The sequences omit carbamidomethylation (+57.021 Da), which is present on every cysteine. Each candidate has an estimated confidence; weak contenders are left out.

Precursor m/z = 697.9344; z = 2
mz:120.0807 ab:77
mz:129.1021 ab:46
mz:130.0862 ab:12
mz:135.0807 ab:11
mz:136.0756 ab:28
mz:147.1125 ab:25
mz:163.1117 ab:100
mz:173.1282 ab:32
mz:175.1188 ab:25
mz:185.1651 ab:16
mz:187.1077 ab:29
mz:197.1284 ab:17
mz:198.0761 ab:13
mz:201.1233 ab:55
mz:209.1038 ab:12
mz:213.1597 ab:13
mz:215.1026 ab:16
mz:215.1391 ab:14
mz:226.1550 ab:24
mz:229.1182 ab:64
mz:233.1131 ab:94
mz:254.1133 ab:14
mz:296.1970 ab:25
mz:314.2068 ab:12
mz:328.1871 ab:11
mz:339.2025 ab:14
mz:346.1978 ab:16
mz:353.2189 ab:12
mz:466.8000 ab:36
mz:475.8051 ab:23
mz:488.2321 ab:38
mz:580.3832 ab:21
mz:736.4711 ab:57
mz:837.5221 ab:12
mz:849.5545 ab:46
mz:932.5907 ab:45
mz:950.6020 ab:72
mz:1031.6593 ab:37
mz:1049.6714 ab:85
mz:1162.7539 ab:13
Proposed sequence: PKLLQGVITVIDV
How sure: 99%
PTMs: none; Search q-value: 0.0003; Precursor neutral mass: 1393.854 Da; Specificity: one end was not made by the enzyme; Stretches of unproven order: P1-K2, L3-Q5, G6-V7, D12-V13
Ions assigned:
mz,ion
173.1282,int TV-CO
185.1651,int VI-CO
197.1284,int IT-H2O
201.1233,int TV
213.1597,int VI
215.1026,y2-H2O
215.1391,int IT
226.1550,b2
229.1182,int ID
233.1131,y2
296.1970,int VIT-H2O
314.2068,int VIT
328.1871,y3-H2O
346.1978,y3
466.8000,b9-H2O^2+
475.8051,b9^2+
580.3832,b5
736.4711,b7
849.5545,b8
932.5907,b9-H2O
950.6020,b9
1031.6593,b10-H2O
1049.6714,b10
1162.7539,b11

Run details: Source species: Homo sapiens. Conditions of this sample: strain: MOLM-14; material: cells; genotype: NRAS G12C; extract: multiplexed kinase inhibitor bead enrichment. The peptides come from proteins digested with trypsin. Instrument: Q Exactive HF; fragmentation: HCD.